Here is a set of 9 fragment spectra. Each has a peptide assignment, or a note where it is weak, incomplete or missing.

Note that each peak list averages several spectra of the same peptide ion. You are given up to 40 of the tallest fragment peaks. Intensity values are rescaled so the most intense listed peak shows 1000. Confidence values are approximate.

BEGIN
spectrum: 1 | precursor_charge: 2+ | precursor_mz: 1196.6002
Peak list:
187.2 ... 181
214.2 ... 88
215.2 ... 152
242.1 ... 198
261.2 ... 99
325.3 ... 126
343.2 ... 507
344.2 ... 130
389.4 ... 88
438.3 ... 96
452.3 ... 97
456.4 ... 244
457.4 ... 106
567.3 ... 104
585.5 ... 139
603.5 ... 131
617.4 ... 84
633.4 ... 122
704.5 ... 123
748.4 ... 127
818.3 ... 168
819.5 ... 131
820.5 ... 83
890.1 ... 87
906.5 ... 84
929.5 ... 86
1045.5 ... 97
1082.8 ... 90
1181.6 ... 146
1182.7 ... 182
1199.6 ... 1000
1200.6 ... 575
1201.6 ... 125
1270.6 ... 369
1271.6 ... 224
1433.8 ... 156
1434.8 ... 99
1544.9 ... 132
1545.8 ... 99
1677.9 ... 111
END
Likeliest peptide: TIQLFLDQYAPGVQNHDASFK
Est. probability: 0.99
Also possible: n/a
Modified residues: none
Bonds covered: 11 of 20
Peak identities: y11 at 1199.6 | y11 13C at 1200.6 | b3 at 343.2 | y12 at 1270.6 | b4 at 456.4 | y12 13C at 1271.6 | y11-17 at 1182.7 | a2 at 187.2 | y13 at 1433.8 | b2 at 215.2 | y11-18 at 1181.6 | b5-18 at 585.5 | y14-17 at 1544.9 | b5 at 603.5 | b3-18 at 325.3 | y6 at 704.5 | y5 at 567.3 | y13 13C at 1434.8 | y14-17 13C at 1545.8 | y4 at 452.3 | y9 at 1045.5 | b4-18 at 438.3 | y8-17 at 929.5

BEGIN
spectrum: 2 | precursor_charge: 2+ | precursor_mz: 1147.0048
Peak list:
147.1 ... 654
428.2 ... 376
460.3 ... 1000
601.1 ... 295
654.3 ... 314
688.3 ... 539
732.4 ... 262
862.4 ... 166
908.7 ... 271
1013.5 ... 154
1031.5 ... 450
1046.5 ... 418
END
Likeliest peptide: SKDNPEAM(+15.99)EEDEVDDIAEIK
Est. probability: 0.60
Also possible: something else, probability 0.40
Peak identities: y4 at 460.3 | y1 at 147.1 | y6 at 688.3 | y9 at 1031.5 | b4-17 at 428.2 | b6-17 at 654.3 | b16-18^2 or b16-17^2 at 908.7 | y9-18 at 1013.5

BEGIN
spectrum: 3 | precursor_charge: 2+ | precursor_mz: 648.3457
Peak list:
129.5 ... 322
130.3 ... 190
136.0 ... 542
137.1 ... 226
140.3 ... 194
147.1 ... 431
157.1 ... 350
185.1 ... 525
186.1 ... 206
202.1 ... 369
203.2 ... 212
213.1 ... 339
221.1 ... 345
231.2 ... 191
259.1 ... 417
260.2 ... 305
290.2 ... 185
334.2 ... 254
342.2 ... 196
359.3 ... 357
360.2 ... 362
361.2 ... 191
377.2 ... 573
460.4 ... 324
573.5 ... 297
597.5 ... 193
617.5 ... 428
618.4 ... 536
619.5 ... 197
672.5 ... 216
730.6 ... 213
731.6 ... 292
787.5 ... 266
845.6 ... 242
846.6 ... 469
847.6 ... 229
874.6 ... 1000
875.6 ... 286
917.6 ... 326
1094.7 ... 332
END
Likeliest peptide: SNGYSDVITVIK
Est. probability: 0.99
Also possible: n/a
Modified residues: none
Bonds covered: 9 of 11
Peak identities: y8 at 874.6 | imm(Y) at 136.0 | b2-17 at 185.1 | y1 at 147.1 | b3 at 259.1 | b2 at 202.1 | y3 at 359.3 | y10 at 1094.7 | y4 at 460.4 | y5 at 573.5 | y8 13C at 875.6 | y7 at 787.5 | y6 at 672.5 | y3-17 at 342.2 | a3 at 231.2

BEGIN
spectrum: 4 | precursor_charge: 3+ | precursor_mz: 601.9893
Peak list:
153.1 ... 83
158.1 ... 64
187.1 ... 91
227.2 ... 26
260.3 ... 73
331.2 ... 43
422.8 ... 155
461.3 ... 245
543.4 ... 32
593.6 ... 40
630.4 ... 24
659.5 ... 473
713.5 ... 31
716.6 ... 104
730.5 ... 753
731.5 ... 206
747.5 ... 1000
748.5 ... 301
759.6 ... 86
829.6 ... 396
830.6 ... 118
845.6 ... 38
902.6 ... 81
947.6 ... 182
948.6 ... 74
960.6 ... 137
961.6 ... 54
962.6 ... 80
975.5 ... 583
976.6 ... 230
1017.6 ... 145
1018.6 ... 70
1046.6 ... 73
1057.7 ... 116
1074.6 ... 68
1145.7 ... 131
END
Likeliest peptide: RYEAVGAPMVAVVQSAR
Est. probability: 0.99
Also possible: n/a
Modified residues: none
Bonds covered: 7 of 16
Peak identities: b7 at 747.5 | y7 at 730.5 | b9 at 975.5 | y6 at 659.5 | y8 at 829.6 | b7 13C at 748.5 | y4 at 461.3 | b9 13C at 976.6 | y7 13C at 731.5 | a9 at 947.6 | b8^2 at 422.8 | y9 at 960.6 | b11 at 1145.7 | y8 13C at 830.6 | y10 at 1057.7 | a10 at 1046.6 | b10 at 1074.6 | y9 13C at 961.6 | y12^2 at 593.6 | y5-17 at 543.4 | y7-17 at 713.5

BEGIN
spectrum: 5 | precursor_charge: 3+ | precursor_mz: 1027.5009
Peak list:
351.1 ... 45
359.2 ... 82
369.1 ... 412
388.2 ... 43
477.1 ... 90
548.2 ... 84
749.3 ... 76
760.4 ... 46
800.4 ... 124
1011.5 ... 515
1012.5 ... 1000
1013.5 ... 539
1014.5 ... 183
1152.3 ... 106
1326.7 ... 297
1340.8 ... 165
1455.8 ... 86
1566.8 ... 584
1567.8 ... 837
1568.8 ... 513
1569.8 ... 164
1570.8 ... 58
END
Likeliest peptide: SN(+0.98)VVDDM(+15.99)VSSNAILYEPGEHPDHVVVIK
Est. probability: 0.40
Also possible: SNVVDDM(+15.99)VSSN(+0.98)AILYEPGEHPDHVVVIK, probability 0.15; something else, probability 0.45
Localization is not certain.
Peak identities, taking the likeliest candidate: y12 at 1326.7 | y24^2 at 1340.8 | y21^2 at 1152.3 | y13 at 1455.8 | y3 at 359.2 | b7-18 at 760.4

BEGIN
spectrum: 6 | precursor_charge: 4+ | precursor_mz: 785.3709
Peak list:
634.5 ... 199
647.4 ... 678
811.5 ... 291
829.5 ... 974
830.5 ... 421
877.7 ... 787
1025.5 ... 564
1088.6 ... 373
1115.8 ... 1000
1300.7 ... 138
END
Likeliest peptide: RLDM(+15.99)DYVDVVYC(+57.02)HRPDASTPVEETVR
Est. probability: 0.60
Also possible: something else, probability 0.40
Peak identities: y19^2 at 1115.8 | y7 at 829.5 | y15^2 at 877.7 | b5 at 647.4 | y7 13C at 830.5 | y10 at 1088.6 | y7-18 at 811.5 | y12 at 1300.7

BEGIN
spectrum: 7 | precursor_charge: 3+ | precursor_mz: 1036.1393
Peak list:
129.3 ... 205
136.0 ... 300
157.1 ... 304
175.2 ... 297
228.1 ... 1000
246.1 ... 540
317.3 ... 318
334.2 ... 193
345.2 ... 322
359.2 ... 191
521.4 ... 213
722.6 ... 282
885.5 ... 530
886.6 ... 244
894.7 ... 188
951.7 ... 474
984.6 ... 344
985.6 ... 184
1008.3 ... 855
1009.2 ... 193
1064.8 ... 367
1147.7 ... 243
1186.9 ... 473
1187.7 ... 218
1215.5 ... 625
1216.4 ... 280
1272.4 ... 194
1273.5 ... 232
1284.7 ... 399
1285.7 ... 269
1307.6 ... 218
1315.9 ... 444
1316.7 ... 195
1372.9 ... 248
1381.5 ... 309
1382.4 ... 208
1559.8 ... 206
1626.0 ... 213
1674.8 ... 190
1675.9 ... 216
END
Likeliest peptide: SSAVMSNGPFILN(+0.98)LDC(+57.02)DHYVYNSQAFR
Est. probability: 0.70
Also possible: SSAVMSN(+0.98)GPFILNLDC(+57.02)DHYVYNSQAFR, probability 0.30
Localization is not certain.
Peak identities, taking the likeliest candidate: b3-18 at 228.1 | y16^2 at 1008.3 | y20^2 at 1215.5 | b3 at 246.1 | y7 at 885.5 | y15^2 at 951.7 | y19^2 at 1186.9 | y22^2 at 1315.9 | y10 at 1284.7 | y17^2 at 1064.8 | y8 at 984.6 | b4 at 345.2 | a4 at 317.3 | y23^2 at 1381.5 | b2-18 or y1-18 at 157.1 | imm(Y) at 136.0 | y1 or b2 at 175.2 | y6 at 722.6 | y10 13C at 1285.7 | y23-18^2 at 1372.9 | y7 13C at 886.6 | y9 at 1147.7 | y22-17^2 or y22-18^2 at 1307.6 | y13 13C at 1675.9 | y4 at 521.4 | y12 at 1559.8 | y13 at 1674.8 | y14^2 at 894.7 | y8 13C at 985.6

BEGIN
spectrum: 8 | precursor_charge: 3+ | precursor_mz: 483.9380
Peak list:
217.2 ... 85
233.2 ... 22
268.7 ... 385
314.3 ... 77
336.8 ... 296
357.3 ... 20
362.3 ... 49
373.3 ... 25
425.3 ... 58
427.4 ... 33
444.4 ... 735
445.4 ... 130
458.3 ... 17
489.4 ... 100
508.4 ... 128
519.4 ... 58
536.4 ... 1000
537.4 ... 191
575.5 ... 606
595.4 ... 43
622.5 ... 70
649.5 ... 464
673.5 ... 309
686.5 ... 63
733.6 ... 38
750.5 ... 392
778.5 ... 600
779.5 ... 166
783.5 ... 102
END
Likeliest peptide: RHLELEPMIVGR
Est. probability: 0.90
Also possible: n/a
Modified residues: none
Bonds covered: 5 of 11
Peak identities: b4 at 536.4 | y4 at 444.4 | y5 at 575.5 | b6 at 778.5 | b5 at 649.5 | b4^2 at 268.7 | y6^2 at 336.8 | b4 13C at 537.4 | b6 13C at 779.5 | y4 13C at 445.4 | a4 at 508.4 | y7-18 at 783.5 | y3-17 at 314.3 | b4-17 at 519.4 | y4-17 at 427.4

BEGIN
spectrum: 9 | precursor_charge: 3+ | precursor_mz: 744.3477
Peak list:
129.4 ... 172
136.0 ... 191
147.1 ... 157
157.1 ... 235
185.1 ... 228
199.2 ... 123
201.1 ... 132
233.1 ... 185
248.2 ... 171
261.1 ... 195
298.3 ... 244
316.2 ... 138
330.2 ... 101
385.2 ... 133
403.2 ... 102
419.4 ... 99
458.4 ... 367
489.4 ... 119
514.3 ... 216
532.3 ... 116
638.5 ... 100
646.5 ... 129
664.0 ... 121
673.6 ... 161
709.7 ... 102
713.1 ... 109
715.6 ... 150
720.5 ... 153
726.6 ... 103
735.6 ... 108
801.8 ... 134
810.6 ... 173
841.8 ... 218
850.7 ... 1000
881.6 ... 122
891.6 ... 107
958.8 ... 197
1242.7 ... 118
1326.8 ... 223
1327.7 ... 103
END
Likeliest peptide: SPMSEPYIDNSEAHSQPLTK
Est. probability: 0.99
Also possible: n/a
Modified residues: none
Bonds covered: 14 of 19
Peak identities: y15^2 at 850.7 | y4 at 458.4 | b3-18 at 298.3 | a2 at 157.1 | b2 at 185.1 | y12 at 1326.8 | b5-18 at 514.3 | y17^2 at 958.8 | imm(Y) at 136.0 | y7 at 810.6 | y2 at 248.2 | y6 at 673.6 | y1 at 147.1 | y13^2 at 720.5 | y19^3 at 715.6 | b3 at 316.2 | y14^2 at 801.8 | b4-18 at 385.2 | y8 at 881.6 | y12^2 at 664.0 | b5 at 532.3 | y12 13C at 1327.7 | b4 at 403.2

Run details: The biological source of the sample is Zea mays. Fragment ions were generated by HCD. Low-resolution MS/MS; allow 0.5 m/z on fragment masses.